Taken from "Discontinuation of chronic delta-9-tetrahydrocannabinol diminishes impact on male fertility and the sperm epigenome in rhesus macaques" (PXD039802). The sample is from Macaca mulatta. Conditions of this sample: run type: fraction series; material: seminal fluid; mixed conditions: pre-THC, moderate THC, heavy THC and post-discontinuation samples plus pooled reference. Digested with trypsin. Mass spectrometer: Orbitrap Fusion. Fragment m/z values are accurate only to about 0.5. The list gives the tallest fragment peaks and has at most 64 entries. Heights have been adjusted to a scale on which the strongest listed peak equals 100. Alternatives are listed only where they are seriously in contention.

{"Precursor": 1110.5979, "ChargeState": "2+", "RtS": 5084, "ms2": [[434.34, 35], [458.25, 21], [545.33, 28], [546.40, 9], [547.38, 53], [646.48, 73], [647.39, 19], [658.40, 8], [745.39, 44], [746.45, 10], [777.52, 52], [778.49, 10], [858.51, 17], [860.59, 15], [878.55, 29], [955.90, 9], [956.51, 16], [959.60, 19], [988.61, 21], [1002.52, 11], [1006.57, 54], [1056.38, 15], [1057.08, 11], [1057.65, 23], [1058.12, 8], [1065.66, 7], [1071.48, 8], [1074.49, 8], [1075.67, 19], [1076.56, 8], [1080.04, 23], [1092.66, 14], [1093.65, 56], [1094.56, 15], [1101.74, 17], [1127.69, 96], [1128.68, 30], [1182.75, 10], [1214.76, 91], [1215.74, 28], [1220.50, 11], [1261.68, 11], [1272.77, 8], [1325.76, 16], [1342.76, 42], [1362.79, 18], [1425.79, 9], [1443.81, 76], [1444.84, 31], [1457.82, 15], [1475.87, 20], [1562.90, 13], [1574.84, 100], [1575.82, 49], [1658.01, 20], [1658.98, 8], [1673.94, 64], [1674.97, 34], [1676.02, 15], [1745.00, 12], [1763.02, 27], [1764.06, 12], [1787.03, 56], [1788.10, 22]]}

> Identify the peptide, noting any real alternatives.
[TMTpro]-EIVMTQSPATLSLSPGER (99%)

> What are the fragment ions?
m/z 434.34: b1
m/z 458.25: y4
m/z 545.33: y5
m/z 546.40: y5 iso1
m/z 547.38: b2
m/z 646.48: b3
m/z 647.39: b3 iso1
m/z 658.40: y6
m/z 745.39: y7
m/z 746.45: y7 iso1
m/z 777.52: b4
m/z 778.49: b4 iso1
m/z 858.51: y8
m/z 860.59: b5-H2O
m/z 878.55: b5
m/z 959.60: y9
m/z 988.61: b6-H2O
m/z 1006.57: b6
m/z 1065.66: a7
m/z 1075.67: b7-H2O
m/z 1093.65: b7
m/z 1094.56: b7 iso1
m/z 1101.74: p-H2O 2+
m/z 1127.69: y11
m/z 1128.68: y11 iso1
m/z 1214.76: y12
m/z 1215.74: y12 iso1
m/z 1261.68: b9
m/z 1325.76: y13-NH3
m/z 1342.76: y13
m/z 1362.79: b10
m/z 1425.79: y14-H2O
m/z 1443.81: y14
m/z 1444.84: y14 iso1
m/z 1457.82: b11-H2O
m/z 1475.87: b11
m/z 1562.90: b12
m/z 1574.84: y15
m/z 1575.82: y15 iso1
m/z 1658.01: b13-H2O
m/z 1673.94: y16
m/z 1674.97: y16 iso1
m/z 1676.02: b13
m/z 1745.00: b14-H2O
m/z 1763.02: b14
m/z 1764.06: b14 iso1
m/z 1787.03: y17
m/z 1788.10: y17 iso1

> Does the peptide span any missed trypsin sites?
Missed cleavages: none.

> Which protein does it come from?
Ig-like domain-containing protein (LOC106993071, F7G0V7), residues 77 to 94 (not unique: other genes encoding it, 6).

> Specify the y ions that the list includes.
y4, y5, y6, y7, y8, y9, y11, y12, y13, y14, y15, y16 and y17.